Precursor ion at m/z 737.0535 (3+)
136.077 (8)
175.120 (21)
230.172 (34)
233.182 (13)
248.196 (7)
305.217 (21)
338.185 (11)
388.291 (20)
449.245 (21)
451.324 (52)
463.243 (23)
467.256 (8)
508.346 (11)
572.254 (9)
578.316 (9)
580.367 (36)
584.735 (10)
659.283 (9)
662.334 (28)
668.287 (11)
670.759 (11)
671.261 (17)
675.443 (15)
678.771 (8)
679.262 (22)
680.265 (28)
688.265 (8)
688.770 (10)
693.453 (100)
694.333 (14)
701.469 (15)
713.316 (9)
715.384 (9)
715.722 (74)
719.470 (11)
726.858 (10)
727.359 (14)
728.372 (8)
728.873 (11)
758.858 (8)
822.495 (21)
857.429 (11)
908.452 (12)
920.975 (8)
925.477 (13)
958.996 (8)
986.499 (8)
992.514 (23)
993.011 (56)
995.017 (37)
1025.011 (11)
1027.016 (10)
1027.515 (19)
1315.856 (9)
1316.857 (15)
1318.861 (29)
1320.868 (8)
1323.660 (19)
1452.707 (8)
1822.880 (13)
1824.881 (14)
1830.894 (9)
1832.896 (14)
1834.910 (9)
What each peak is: 136.08 is immonium Y, 305.22 is tag ion, 451.32 is y1, 463.24 is b5^2+, 580.37 is y2, 675.44 is y3-H2O, 693.45 is y3, 694.33 is b9^2+, 715.72 is precursor-CH4SO^3+, 758.86 is b10^2+, 822.50 is y4, 908.45 is b5-NH3, 925.48 is b5, 1323.66 is b9-CH4SO, 1452.71 is b10-CH4SO
Match: (tmtpro)-YGREDVTM(ox)DEIEK(tmtpro) (prob. 0.90)
Mods: a TMTpro tag on the N-terminus, oxidation on M8 and a TMTpro tag on K13 | Formula: C82[13C]14H155N19[15N]4O33S | Explained intensity: 37% | Bonds covered: 5 of 12 | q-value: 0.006 | Measured neutral mass: 2208.139 Da | Order not shown by the fragments: Y1-D5, V6-D9

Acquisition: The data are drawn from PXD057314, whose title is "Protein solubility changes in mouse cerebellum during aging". The sample was taken from Mus musculus. The sample: run type: fraction series; material: cerebellum; fraction: 42. Cleaved with trypsin. The spectra come from Orbitrap Exploris 480, and fragmentation was by HCD.